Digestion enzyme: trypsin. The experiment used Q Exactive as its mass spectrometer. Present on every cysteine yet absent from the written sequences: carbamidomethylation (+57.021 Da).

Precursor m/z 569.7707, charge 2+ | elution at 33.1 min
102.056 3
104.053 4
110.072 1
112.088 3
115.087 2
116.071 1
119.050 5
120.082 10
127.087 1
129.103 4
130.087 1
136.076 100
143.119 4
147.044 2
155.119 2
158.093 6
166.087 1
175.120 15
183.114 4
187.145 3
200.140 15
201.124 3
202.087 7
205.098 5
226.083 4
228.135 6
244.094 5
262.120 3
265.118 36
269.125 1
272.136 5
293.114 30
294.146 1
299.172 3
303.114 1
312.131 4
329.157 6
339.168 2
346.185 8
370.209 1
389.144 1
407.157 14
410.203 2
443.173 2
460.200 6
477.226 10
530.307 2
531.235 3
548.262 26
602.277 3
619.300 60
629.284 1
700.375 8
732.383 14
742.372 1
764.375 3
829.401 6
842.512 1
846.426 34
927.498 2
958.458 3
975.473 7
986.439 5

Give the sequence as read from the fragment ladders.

The neutral mass of the precursor (m/z 569.7707, 2+) is 1137.527 Da.

y-ion series, C-terminus onward, starting at 19.018 (water plus a proton):
y1 175.120: +156.102 = R
y3 346.185: +171.065 = a gap (could be G + N, in either order)
y4 477.226: +131.041 = M
y5 548.262: +71.036 = A
y6 619.300: +71.038 = A
y7 732.383: +113.083 = L/I
y8 846.426: +114.043 = N
y9 975.473: +129.047 = E
Last y -> MH+ (whole peptide): 163.06 = Y

We read the b series from the N-terminus, starting from a proton (1.007):
b2 293.114: +292.107 = a gap (could be E + Y, in either order)
b3 407.157: +114.043 = N

Putting the steps together: YENLAAM{171.065}R. This is not a full sequence. Each L may be isoleucine.

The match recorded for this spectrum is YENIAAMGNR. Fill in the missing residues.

GN accounts for the 171.065 gap (calc. 171.064).
The peptide's calculated mass is 1137.524 Da.

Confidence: very high
Peak labels: 175.120 = y1, 346.185 = y3, 477.226 = y4, 548.262 = y5, 619.300 = y6, 732.383 = y7, 846.426 = y8, 975.473 = y9, 293.114 = b2, 407.157 = b3, 158.093 = y1-NH3, 272.136 = y2-NH3, 329.157 = y3-NH3, 460.200 = y4-NH3, 531.235 = y5-NH3, 602.277 = y6-NH3, 829.401 = y8-NH3, 389.144 = b3-H2O, 265.118 = a2, 200.140 = internal NI-CO, 226.083 = internal EN-H2O, 228.135 = internal NI, 244.094 = internal EN, 299.172 = internal NIA, 303.114 = internal MGN, 370.209 = internal NIAA, 102.056 = Imm-E, 104.053 = Imm-M, 112.088 = Imm-R-NH3, 136.076 = Imm-Y